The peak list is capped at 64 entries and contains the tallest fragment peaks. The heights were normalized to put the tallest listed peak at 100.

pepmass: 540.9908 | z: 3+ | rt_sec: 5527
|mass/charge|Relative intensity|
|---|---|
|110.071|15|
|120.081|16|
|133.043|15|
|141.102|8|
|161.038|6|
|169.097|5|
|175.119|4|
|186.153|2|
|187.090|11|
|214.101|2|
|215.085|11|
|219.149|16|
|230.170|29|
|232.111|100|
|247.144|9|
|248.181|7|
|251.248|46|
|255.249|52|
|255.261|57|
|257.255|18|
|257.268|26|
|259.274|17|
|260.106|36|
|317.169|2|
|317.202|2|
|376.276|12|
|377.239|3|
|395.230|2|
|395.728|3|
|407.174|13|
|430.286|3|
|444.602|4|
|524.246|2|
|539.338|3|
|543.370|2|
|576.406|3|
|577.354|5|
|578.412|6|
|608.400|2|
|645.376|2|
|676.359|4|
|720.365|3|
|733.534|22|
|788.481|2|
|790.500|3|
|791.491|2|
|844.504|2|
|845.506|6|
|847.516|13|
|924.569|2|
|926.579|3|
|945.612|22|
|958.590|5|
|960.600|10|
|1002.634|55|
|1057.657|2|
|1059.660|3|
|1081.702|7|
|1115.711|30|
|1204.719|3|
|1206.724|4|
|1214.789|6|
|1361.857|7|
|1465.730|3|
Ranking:
1. C[Carbamidomethyl]VFVIGPDK[TMT6plex]K[TMT6plex] (confidence 0.99)
Formula: C69[13C]8H127N15[15N]2O18S
Precursor error: +1.9 ppm
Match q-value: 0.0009
Protein: Peroxiredoxin-6 (A0A3Q2E494)
Organism: Cyprinodon variegatus
Precursor neutral mass: 1619.951 Da
Order taken from the database: C1-V2, P7-D8
Peaks accounted for: 376.276 y1 | 733.534 y2 | 945.612 y4 | 1002.634 y5 | 1115.711 y6 | 1214.789 y7 | 1361.857 y8 | 260.106 b2 | 407.174 b3 | 133.043 a1 | 232.111 a2 | 219.149 internal-VF-CO | 247.144 internal-VF | 120.081 imm(F) | 230.170 tag ion

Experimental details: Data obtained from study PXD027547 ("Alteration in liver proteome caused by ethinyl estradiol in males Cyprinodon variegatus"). The sample was taken from Cyprinodon variegatus. Recorded for this sample: run type: fraction series; material: liver; sex: male; TMT mix: 5 ethinyl estradiol 100 ng/L pools and 5 solvent control (DMSO) pools; time: 7 days exposure. Digestion was done with trypsin. Recorded on LTQ Orbitrap Elite.